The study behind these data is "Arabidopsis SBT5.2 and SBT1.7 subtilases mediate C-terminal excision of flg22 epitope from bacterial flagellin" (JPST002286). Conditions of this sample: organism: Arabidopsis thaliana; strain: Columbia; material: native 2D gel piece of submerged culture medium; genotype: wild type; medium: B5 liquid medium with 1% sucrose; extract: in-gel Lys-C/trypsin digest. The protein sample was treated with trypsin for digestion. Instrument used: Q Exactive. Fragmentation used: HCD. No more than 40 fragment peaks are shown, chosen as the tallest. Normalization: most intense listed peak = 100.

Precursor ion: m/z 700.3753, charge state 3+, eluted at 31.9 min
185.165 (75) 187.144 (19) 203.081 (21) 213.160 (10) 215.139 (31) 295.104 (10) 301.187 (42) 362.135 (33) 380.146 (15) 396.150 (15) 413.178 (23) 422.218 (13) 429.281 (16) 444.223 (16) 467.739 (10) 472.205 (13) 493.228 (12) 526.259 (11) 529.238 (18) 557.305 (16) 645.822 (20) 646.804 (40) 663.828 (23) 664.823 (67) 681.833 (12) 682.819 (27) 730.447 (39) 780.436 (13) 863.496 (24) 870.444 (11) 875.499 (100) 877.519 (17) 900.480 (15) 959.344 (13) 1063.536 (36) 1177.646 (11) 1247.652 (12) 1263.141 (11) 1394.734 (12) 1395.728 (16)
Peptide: VIDTYLFALYDENLKPGK (very likely, 90%)
Mods: none | Elemental formula: C99H151N21O29 | Monoisotopic mass: 2098.0987 Da | Explained intensity: 33% | Backbone bonds with an ion: 7 of 17 | Residues whose order the peaks leave open: V1-I2, D3-L6, A8-L9, D11-L14, P16-K18
Peak labels: 185.165 a2, 213.160 b2, 301.187 y3, 362.135 internal-DTY-H2O, 380.146 internal-DTY, 429.281 y4, 472.205 internal-DENL, 493.228 internal-IDTY, 900.480 y8, 1063.536 y9, 1247.652 y11, 1394.734 y12, 1395.728 y12 isotope